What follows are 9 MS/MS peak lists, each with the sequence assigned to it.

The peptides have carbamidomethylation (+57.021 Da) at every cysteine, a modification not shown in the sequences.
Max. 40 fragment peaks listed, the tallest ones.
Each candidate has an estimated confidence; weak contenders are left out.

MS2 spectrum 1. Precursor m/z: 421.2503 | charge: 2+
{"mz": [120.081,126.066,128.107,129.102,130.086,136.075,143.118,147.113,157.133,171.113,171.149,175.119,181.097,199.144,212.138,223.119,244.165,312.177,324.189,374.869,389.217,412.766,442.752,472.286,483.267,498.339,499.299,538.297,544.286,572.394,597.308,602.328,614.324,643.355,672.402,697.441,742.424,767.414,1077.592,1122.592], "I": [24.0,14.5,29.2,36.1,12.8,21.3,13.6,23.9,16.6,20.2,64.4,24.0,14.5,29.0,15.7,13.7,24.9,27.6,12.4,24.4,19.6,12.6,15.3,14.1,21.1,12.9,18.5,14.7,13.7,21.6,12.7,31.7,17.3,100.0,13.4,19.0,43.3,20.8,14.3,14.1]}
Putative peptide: VVVNWPK
Estimated probability: 0.95
Chemical formula: C41H64N10O9; Matched intensity: 38%; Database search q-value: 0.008
Marked peaks: {"y1": 147.113, "y2": 244.165, "y4": 544.286, "y5": 643.355, "y6": 742.424, "b2": 199.144, "y1-H2O": 129.102, "y1-NH3": 130.086, "a2": 171.149}

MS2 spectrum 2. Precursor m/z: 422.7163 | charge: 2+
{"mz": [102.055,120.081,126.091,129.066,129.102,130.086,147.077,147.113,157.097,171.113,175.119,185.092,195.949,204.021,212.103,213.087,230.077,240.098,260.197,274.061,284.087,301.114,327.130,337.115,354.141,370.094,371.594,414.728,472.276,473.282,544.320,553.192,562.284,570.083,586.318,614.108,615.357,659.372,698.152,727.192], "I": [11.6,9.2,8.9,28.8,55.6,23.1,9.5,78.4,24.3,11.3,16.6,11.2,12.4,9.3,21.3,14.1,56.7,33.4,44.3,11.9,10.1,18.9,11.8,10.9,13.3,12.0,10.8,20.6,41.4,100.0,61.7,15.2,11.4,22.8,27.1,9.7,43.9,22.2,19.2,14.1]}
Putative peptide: DNAAGAVAR
Estimated probability: 0.95
Chemical formula: C33H57N13O13; Matched intensity: 32%; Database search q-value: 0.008
Marked peaks: {"y1": 175.119, "y5": 473.282, "y6": 544.320, "y7": 615.357, "b2": 230.077, "b3": 301.114, "b3-NH3": 284.087, "b4-H2O": 354.141}

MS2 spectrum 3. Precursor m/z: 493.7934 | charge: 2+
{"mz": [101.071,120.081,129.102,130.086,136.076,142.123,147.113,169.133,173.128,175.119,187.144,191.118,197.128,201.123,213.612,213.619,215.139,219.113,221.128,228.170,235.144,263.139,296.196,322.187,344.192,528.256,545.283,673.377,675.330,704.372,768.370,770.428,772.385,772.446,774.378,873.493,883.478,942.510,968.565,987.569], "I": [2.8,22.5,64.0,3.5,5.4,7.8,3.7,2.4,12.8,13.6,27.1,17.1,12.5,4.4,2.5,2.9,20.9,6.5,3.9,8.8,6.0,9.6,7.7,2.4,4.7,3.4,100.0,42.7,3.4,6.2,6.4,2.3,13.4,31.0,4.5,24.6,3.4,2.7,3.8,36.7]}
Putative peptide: ITVKPSWR
Estimated probability: 0.99
Chemical formula: C46H75N13O11; Matched intensity: 55%; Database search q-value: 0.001
Marked peaks: {"y1": 175.119, "y4": 545.283, "y5": 673.377, "y6": 772.446, "y7": 873.493, "b2": 215.139, "y4-NH3": 528.256, "b2-H2O": 197.128, "b3-H2O": 296.196, "a2": 187.144, "int(TV-CO)": 173.128, "int(TV)": 201.123, "int(VK)": 228.170}

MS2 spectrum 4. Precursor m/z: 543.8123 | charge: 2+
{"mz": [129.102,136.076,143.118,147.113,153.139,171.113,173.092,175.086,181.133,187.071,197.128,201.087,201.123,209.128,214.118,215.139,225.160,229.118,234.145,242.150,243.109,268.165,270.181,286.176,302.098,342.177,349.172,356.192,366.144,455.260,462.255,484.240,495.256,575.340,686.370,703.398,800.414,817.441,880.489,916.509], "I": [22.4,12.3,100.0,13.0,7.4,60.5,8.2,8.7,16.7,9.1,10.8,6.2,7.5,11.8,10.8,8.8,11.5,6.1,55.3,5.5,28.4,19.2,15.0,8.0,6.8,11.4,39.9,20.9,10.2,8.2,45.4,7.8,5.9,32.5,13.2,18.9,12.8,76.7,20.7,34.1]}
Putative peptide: GLVNQIIDSK
Estimated probability: 0.99
Chemical formula: C47H83N13O16; Matched intensity: 78%; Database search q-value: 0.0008
Marked peaks: {"y1": 147.113, "y2": 234.145, "y3": 349.172, "y4": 462.255, "y5": 575.340, "y6": 703.398, "y7": 817.441, "y8": 916.509, "b2": 171.113, "b3": 270.181, "y1-H2O": 129.102, "y6-NH3": 686.370, "y7-NH3": 800.414, "b5-NH3": 495.256, "a2": 143.118, "int(ID-CO)": 201.123, "int(VN)": 214.118, "int(ID)": 229.118, "int(QI)": 242.150, "int(NQ)": 243.109, "int(VNQ)": 342.177, "int(NQI)": 356.192, "int(LVNQ)": 455.260}

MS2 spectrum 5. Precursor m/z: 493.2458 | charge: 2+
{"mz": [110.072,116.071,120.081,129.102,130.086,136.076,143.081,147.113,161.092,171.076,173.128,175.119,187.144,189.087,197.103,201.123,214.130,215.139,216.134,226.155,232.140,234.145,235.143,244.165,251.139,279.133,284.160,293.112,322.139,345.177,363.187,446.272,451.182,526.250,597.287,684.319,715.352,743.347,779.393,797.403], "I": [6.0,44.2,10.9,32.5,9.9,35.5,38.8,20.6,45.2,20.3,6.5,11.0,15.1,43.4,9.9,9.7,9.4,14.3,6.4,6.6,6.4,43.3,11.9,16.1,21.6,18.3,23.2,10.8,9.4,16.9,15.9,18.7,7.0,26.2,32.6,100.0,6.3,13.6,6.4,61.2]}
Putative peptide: STISAYESK
Estimated probability: 0.99
Chemical formula: C42H68N10O17; Matched intensity: 71%; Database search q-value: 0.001
Marked peaks: {"y1": 147.113, "y2": 234.145, "y3": 363.187, "y4": 526.250, "y5": 597.287, "y6": 684.319, "y7": 797.403, "b2": 189.087, "y1-H2O": 129.102, "y1-NH3": 130.086, "y2-H2O": 216.134, "y3-H2O": 345.177, "y7-H2O": 779.393, "b2-H2O": 171.076, "b3-H2O": 284.160, "a2": 161.092, "int(IS-CO)": 173.128, "int(TI-CO)": 187.144, "int(IS)": 201.123, "int(TI)": 215.139, "int(YE)": 293.112, "int(SAY)": 322.139, "int(SAYE)": 451.182, "immonium Y": 136.076}

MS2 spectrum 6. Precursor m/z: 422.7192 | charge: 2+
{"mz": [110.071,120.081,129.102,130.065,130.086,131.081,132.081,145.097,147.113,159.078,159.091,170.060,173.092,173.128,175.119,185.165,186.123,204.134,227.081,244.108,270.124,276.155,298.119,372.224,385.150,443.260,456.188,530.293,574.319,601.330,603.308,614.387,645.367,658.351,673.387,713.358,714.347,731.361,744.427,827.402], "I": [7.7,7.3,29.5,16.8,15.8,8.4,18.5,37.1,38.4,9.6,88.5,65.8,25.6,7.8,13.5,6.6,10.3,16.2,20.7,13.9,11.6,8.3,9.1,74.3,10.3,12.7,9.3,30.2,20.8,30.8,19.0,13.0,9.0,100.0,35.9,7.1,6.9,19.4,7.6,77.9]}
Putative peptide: WGASAPAGK
Estimated probability: 0.99
Chemical formula: C38H57N11O11; Matched intensity: 49%; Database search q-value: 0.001
Marked peaks: {"y1": 147.113, "y2": 204.134, "y4": 372.224, "y5": 443.260, "y6": 530.293, "y7": 601.330, "y8": 658.351, "b2": 244.108, "y1-H2O": 129.102, "y1-NH3": 130.086, "y2-H2O": 186.123, "int(AS-CO)": 131.081, "int(AS)": 159.078, "immonium W": 159.091}

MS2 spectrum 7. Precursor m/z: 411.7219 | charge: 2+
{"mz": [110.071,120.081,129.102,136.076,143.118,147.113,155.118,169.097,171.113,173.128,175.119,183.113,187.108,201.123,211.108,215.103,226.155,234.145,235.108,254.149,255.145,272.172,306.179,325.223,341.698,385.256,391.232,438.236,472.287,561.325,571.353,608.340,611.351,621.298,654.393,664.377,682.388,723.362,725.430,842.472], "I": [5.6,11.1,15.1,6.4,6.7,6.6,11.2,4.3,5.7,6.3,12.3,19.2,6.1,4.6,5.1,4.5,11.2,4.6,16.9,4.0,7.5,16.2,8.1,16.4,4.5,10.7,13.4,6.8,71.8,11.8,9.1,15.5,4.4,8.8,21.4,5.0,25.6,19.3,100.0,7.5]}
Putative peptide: VDGLGFSK
Estimated probability: 0.90
Chemical formula: C37H59N9O12; Matched intensity: 17%; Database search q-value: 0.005
Marked peaks: {"y1": 147.113, "y2": 234.145, "y4": 438.236, "y6": 608.340, "y7": 723.362, "b2": 215.103, "y1-H2O": 129.102, "y4-NH3 2+": 211.108, "a2": 187.108, "immonium F": 120.081}

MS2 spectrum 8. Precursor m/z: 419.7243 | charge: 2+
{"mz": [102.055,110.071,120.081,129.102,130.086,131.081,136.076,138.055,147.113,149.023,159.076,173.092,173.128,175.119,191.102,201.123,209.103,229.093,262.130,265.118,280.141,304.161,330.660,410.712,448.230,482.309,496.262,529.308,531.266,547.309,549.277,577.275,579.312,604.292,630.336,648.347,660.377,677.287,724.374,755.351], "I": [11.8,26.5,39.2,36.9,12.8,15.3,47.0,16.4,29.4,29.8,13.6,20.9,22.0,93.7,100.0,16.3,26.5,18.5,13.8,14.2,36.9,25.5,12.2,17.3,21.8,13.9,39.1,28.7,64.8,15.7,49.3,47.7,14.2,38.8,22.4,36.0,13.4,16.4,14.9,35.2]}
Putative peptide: HAAPATVTA
Estimated probability: 0.98
Chemical formula: C36H59N11O12; Matched intensity: 34%; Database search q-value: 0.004
Marked peaks: {"y2": 191.102, "b2": 209.103, "b3": 280.141, "b5": 448.230, "b6": 549.277, "b7": 648.347, "y2-H2O": 173.092, "b3-H2O": 262.130, "b6-H2O": 531.266, "immonium H": 110.071}

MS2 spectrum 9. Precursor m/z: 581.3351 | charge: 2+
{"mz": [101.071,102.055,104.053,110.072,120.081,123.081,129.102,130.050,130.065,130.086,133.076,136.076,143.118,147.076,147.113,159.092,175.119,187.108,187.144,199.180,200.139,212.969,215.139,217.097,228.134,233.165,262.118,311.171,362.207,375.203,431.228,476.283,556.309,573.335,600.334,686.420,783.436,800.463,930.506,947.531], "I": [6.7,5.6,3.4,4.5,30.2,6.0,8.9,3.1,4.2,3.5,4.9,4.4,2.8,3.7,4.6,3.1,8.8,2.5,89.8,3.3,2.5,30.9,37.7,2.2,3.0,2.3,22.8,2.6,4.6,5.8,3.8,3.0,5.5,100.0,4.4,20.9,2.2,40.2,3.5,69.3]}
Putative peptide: TLFNLPSTIR
Estimated probability: 0.99
Chemical formula: C53H88N14O15; Matched intensity: 79%; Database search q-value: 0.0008
Marked peaks: {"y1": 175.119, "y4": 476.283, "y5": 573.335, "y6": 686.420, "y7": 800.463, "y8": 947.531, "b2": 215.139, "b3": 362.207, "y5-NH3": 556.309, "y7-NH3": 783.436, "y8-NH3": 930.506, "a2": 187.144, "int(NL-CO)": 200.139, "int(NL)": 228.134, "int(FN)": 262.118, "int(LFN)": 375.203, "immonium F": 120.081}

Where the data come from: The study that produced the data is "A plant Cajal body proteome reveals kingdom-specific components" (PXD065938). Source organism: Nicotiana benthamiana. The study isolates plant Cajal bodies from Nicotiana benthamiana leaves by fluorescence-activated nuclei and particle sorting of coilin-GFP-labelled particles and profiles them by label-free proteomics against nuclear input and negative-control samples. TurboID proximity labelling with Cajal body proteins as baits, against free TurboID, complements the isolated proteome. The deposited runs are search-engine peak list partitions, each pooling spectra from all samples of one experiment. Proteins were digested with trypsin. Multiply charged fragments may be listed at their singly charged m/z, since the data were charge-deconvoluted.